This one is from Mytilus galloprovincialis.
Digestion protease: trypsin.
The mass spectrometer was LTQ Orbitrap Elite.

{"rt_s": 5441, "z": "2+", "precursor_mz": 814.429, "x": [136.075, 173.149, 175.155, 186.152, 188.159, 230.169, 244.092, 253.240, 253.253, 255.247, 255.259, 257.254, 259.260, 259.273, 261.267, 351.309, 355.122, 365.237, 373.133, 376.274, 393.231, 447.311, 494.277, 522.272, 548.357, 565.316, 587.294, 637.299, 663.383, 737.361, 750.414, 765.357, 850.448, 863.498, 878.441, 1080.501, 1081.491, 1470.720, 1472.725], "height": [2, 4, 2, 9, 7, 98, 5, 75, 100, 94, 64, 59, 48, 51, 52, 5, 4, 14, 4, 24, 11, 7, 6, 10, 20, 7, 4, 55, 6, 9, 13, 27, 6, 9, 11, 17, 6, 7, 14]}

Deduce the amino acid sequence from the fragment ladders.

The neutral mass calculated from the precursor m/z 814.429 and charge 2+ is 1626.843 Da.

With water plus a proton (19.018) as the starting point, the y ladder from the C-terminus reads:
y1 376.274: +357.256 = K(+229.16)
y2 447.311: +71.037 = A
y3 548.357: +101.046 = T
y4 663.383: +115.026 = D
y5 750.414: +87.031 = S
y6 863.498: +113.084 = L/I
MH+ - last y ion: 764.35 = residues left unassigned

Series: b; read from: N-terminus; start: a proton (1.007):
b1 393.231: +392.224 = Y with the terminal +229.16
b2 522.272: +129.041 = E
b3 637.299: +115.027 = D
b4 765.357: +128.058 = Q
b5 878.441: +113.084 = L/I
b7 1080.501: +202.060 = a gap (could be A + M, or D + S, in either order)
End of the b ladder to MH+ - H2O: 529.34 = residues left unassigned

Matched peptide: [+229.1629]-YEDQLSDTAK[+229.1629]. Calculated mass: 1626.851 Da. The mass differences alone cannot distinguish L from I.

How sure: 99%
Marked peaks: 136.075 = Y immonium; 230.169 = cleaved tag; 355.122 = internal EDQ-H2O; 365.237 = a1; 373.133 = internal EDQ; 376.274 = y1; 393.231 = b1; 447.311 = y2; 494.277 = a2; 522.272 = b2; 548.357 = y3; 637.299 = b3; 663.383 = y4; 737.361 = a4; 750.414 = y5; 765.357 = b4; 850.448 = a5; 863.498 = y6; 878.441 = b5; 1080.501 = b7